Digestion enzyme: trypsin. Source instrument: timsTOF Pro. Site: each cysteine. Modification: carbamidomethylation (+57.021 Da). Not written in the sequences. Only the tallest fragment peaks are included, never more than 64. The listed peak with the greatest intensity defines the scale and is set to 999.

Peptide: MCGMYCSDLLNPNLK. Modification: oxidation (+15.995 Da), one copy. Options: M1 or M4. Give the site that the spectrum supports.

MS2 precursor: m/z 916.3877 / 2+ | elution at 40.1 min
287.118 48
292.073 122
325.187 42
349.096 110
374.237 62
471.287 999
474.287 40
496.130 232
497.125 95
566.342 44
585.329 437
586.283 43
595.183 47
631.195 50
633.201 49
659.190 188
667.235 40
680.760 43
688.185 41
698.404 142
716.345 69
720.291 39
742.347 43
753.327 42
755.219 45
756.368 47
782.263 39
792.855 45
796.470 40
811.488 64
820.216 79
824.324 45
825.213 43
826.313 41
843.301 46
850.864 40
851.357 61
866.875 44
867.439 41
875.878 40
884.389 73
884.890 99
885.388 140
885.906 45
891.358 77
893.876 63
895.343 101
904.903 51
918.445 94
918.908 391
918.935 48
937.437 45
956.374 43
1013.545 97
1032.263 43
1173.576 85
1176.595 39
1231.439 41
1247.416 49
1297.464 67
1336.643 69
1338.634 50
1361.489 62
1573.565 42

The modification sits at M4, so the peptide is MCGM(ox)YCSDLLNPNLK. Evidence: b2 at 292.073, b3 at 349.096 and y12(2+) at 742.347. Fits M4. Does not fit M1.

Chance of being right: 0.99
Annotation:
292.073 → b2
349.096 → b3
374.237 → y3
471.287 → y4
496.130 → b4
585.329 → y5
631.195 → a5
659.190 → b5
698.404 → y6
742.347 → y12(2+)
755.219 → b6-CH4SO
811.488 → y7
850.864 → y14(2+)
884.389 → precursor-CH4SO(2+)
884.890 → precursor-CH4SO(2+)+i
885.388 → precursor-CH4SO(2+)+2i
1013.545 → y9
1173.576 → y10
1336.643 → y11
1361.489 → b11